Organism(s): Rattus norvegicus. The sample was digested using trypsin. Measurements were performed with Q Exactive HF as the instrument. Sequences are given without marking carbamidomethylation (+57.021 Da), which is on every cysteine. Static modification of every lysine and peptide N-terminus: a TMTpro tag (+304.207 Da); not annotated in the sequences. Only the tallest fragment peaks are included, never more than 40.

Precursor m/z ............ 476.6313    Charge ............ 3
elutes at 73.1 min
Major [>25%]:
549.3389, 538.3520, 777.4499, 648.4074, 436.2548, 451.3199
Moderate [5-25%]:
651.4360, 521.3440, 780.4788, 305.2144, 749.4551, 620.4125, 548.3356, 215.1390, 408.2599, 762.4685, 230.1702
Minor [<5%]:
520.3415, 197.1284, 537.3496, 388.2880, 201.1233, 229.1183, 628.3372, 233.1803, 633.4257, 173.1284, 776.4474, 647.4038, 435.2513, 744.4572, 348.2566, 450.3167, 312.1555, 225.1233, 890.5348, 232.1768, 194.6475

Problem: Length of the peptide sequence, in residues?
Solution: Length: 7 residues.

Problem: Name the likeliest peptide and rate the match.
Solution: MLVELSK (prob. 95%) / LMVELSK (prob. 5%)

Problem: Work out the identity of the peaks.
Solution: 451.3199 [y1]; 538.3520 [y2]; 651.4360 [y3]; 780.4788 [y4]; 436.2548 [b1]; 549.3389 [b2]; 648.4074 [b3]; 777.4499 [b4]; 890.5348 [b5]; 520.3415 [y2-H2O]; 633.4257 [y3-H2O]; 762.4685 [y4-H2O]; 408.2599 [a1]; 521.3440 [a2]; 620.4125 [a3]; 749.4551 [a4]; 173.1284 [internal LS-CO]; 201.1233 [internal LS]; 229.1183 [internal VE]; 305.2144 [intact tag]

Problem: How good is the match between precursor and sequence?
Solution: +0.4 ppm, based on a calculated m/z of 476.6311.

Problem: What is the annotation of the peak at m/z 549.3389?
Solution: The ion b2 accounts for m/z 549.3389: the first 2 residues (ML), charge 1+.